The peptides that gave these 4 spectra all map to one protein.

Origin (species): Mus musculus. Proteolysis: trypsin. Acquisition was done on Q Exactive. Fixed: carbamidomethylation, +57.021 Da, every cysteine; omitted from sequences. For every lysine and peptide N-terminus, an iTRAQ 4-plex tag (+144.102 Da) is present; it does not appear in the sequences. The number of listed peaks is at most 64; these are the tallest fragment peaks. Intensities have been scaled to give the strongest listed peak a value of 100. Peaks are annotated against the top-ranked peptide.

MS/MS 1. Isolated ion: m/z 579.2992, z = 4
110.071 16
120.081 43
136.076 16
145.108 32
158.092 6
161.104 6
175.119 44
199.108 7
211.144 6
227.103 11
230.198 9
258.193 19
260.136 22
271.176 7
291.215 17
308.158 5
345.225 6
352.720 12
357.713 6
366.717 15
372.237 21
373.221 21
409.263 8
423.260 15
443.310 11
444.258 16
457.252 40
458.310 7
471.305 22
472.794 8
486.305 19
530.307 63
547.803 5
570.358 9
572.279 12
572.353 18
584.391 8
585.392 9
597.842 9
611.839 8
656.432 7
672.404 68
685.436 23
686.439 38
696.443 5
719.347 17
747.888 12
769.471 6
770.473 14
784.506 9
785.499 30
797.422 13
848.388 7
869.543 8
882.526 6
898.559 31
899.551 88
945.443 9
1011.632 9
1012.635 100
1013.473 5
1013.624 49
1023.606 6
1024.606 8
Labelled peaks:
110.07 → imm. H
120.08 → imm. F
136.08 → imm. Y
145.11 → whole tag
158.09 → y1-NH3
175.12 → y1
230.20 → a1
258.19 → b1
357.71 → b5-H2O^2
366.72 → b5^2
423.26 → b6^2
457.25 → y4
472.79 → b7^2
530.31 → b8^2
572.28 → y5
611.84 → b9^2
719.35 → y6
848.39 → y7
945.44 → y8
Candidate: ILHSHLVDYFPEFDGPQR - firm

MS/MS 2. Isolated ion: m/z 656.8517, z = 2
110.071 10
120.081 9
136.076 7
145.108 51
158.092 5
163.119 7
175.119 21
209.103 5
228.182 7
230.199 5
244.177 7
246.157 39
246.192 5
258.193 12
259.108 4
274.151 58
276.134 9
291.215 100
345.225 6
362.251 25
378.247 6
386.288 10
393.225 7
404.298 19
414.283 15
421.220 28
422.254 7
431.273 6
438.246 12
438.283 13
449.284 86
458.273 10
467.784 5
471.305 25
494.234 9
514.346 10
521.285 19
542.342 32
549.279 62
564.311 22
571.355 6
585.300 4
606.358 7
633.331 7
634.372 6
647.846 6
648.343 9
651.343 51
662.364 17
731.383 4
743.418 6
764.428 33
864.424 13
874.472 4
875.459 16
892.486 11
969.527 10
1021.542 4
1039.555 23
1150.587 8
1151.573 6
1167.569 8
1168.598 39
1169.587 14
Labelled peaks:
120.08 → imm. F
145.11 → whole tag
246.16 → a1
274.15 → b1
276.13 → internal-FQ
291.22 → y1
345.23 → y2-NH3
362.25 → y2
393.23 → a2
421.22 → b2
431.27 → y3-H2O
449.28 → y3
521.29 → a3
549.28 → b3
564.31 → y4
633.33 → y5-H2O
634.37 → a4
647.85 → p-H2O^2
648.34 → p-NH3^2
651.34 → y5
662.36 → b4
731.38 → b5-H2O
764.43 → y6
864.42 → b6
874.47 → y7-H2O
875.46 → y7-NH3
892.49 → y7
1021.54 → y8-H2O
1039.56 → y8
Candidate: EFQLSDSAK - firm

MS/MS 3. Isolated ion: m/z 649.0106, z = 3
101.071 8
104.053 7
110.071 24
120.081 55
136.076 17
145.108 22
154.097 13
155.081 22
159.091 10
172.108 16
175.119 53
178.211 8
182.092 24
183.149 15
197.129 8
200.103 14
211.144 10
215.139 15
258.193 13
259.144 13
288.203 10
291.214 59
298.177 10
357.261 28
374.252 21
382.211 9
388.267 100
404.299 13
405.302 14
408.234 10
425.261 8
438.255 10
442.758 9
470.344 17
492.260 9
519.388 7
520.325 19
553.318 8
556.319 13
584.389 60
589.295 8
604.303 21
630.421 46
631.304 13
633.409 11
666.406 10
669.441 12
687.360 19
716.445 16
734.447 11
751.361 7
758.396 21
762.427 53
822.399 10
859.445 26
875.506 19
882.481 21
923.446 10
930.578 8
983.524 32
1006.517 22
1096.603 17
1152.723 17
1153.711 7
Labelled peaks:
101.07 → imm. Q
104.05 → imm. M
120.08 → imm. F
136.08 → imm. Y
145.11 → whole tag
175.12 → y1
258.19 → b1
357.26 → b2
492.26 → y4
520.33 → b3
556.32 → y5-CH4SO
687.36 → y6-CH4SO
751.36 → y6
758.40 → y7-CH4SO
762.43 → b5
822.40 → y7
859.45 → y8-CH4SO
875.51 → b6
923.45 → y8
1006.52 → y9-CH4SO
Candidate: LVYQNIFTAMQAM(+15.99)VR - good; LVYQNIFTAM(+15.99)QAMVR - speculative
The peaks do not settle the modification site.

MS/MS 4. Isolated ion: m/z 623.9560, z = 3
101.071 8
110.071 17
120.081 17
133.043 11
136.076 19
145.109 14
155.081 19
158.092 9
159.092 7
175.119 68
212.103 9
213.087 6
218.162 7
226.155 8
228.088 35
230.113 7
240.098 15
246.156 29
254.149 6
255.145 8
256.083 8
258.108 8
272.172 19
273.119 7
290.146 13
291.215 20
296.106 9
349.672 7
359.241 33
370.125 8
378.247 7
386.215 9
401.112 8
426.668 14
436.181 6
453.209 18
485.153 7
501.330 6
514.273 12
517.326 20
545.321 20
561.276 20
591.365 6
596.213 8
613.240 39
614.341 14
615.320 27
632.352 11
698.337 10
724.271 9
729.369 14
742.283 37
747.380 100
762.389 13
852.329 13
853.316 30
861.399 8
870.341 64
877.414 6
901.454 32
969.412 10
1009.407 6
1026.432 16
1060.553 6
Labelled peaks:
101.07 → imm. Q
133.04 → imm. C(cam)
136.08 → imm. Y
145.11 → whole tag
155.08 → internal-PG
158.09 → y1-NH3
159.09 → imm. W
175.12 → y1
213.09 → internal-DP
218.16 → a1
230.11 → internal-QE-CO
240.10 → internal-QE-H2O
246.16 → b1
254.15 → internal-PGV
258.11 → internal-QE
273.12 → y2-NH3
290.15 → y2
359.24 → b2
426.67 → y6-H2O^2
436.18 → y3-NH3
453.21 → y3
517.33 → a3
545.32 → b3
596.21 → y4-NH3
613.24 → y4
614.34 → b4-H2O
632.35 → b4
724.27 → y5-H2O
729.37 → b5-H2O
742.28 → y5
747.38 → b5
852.33 → y6-H2O
853.32 → y6-NH3
870.34 → y6
901.45 → b7
969.41 → y7
1009.41 → y8-NH3
1026.43 → y8
Candidate: TLWSDPGVQECYDR - firm

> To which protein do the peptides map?
Guanine nucleotide-binding protein subunit alpha-11 (Gna11, P21278).

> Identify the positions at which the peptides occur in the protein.
LVYQNIFTAMQAMVR (78-92), TLWSDPGVQECYDR (134-147), EFQLSDSAK (150-158), ILHSHLVDYFPEFDGPQR (283-300).

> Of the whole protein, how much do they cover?
Residue count: 56 covered of 359 total (16%).